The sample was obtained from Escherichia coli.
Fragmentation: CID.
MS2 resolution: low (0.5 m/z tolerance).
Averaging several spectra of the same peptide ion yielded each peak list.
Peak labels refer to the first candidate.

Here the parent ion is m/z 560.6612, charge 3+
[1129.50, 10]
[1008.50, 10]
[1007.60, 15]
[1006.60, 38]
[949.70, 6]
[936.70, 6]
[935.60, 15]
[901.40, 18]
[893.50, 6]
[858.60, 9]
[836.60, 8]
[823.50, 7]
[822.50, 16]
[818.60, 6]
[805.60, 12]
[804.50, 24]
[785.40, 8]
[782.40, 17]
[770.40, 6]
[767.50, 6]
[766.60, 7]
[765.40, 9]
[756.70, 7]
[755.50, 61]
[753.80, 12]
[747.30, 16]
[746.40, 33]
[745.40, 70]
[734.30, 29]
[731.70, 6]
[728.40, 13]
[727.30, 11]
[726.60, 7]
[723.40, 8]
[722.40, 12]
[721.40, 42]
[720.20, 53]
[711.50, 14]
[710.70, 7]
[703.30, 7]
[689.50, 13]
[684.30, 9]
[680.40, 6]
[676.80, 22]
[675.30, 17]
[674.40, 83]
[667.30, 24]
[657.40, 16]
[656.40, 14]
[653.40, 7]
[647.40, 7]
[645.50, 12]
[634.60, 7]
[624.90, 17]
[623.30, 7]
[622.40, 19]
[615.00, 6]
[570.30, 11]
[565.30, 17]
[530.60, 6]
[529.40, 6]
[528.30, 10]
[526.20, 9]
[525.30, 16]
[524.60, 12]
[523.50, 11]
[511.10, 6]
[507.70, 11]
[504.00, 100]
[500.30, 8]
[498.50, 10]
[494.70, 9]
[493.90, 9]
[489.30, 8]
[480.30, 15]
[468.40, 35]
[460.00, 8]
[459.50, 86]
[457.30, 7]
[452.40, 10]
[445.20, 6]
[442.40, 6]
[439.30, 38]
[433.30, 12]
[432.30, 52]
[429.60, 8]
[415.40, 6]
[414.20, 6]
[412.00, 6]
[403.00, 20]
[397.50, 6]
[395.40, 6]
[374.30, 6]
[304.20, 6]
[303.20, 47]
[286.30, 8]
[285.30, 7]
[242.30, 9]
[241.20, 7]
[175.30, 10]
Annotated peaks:
- 242.30: b3
- 303.20: y2
- 403.00: b9-18^2+
- 414.20: y3-18
- 432.30: y3
- 433.30: y3 isotope
- 452.40: b5
- 459.50: b10-18^2+
- 468.40: b10^2+
- 480.30: y8^2+
- 504.00: b11^2+
- 565.30: b6
- 615.00: y11^2+
- 622.40: b7
- 623.30: b7 isotope
- 624.90: b13^2+
- 674.40: y5
- 675.30: y5 isotope
- 680.40: b14-18^2+
- 689.50: b14^2+
- 720.20: y13^2+
- 728.40: y6-17
- 745.40: y6
- 746.40: y6 isotope
- 755.50: y14^2+
- 804.50: b9-18
- 805.60: b9-18 isotope
- 822.50: b9
- 823.50: b9 isotope
- 858.60: y7
- 935.60: b10
- 936.70: b10 isotope
- 1006.60: b11
- 1007.60: b11 isotope
Assignment: VAAPILGVTLALEEQR
Estimated confidence: 0.99
Modifications: none
Elemental formula: C75H130N20O23
Organism: Escherichia coli
Stretches of unproven order: V1-A2, P4-I5, L12-E13, Q15-R16